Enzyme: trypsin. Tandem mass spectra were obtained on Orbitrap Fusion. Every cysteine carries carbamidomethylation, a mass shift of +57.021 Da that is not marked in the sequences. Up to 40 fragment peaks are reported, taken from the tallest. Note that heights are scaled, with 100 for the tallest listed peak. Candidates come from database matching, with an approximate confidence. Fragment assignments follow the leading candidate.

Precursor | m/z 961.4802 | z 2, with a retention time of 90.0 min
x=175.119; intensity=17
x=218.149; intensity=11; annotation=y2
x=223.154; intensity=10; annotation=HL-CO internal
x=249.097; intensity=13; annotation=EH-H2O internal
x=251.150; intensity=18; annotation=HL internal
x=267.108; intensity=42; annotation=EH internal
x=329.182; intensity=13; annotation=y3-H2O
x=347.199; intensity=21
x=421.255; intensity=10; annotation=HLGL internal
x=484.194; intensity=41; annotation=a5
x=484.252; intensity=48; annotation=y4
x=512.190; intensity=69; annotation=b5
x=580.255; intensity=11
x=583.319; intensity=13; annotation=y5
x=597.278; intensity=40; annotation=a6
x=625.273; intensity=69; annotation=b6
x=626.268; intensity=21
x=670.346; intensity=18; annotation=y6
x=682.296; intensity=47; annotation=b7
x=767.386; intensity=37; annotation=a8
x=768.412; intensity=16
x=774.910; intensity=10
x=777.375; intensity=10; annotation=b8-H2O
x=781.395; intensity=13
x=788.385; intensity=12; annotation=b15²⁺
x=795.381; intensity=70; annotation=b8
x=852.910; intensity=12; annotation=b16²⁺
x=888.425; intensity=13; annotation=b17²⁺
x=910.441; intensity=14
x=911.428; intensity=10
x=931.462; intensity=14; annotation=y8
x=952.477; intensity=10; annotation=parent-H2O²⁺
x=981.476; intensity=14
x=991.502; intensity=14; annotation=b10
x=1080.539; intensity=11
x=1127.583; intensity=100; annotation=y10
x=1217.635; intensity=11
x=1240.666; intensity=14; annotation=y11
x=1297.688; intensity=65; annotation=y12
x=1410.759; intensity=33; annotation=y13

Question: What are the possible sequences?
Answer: GGMEHLGLPVFNSVHEAK
ID confidence: 99%
Lower-ranked matches: -

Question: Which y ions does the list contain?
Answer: y2, y4, y5, y6, y8, y10, y11, y12 and y13.

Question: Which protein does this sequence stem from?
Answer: Succinate--CoA ligase [ADP-forming] subunit alpha (sucD, Q5LXC5, Ruegeria pomeroyi), residues 44 to 61.

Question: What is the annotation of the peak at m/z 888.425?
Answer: The peak at m/z 888.425 comes from b17²⁺, that is, the first 17 residues (GGMEHLGLPVFNSVHEA), charge 2+.

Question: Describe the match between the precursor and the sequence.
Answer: Calculation gives m/z 961.4831, hence an error of -3.0 ppm.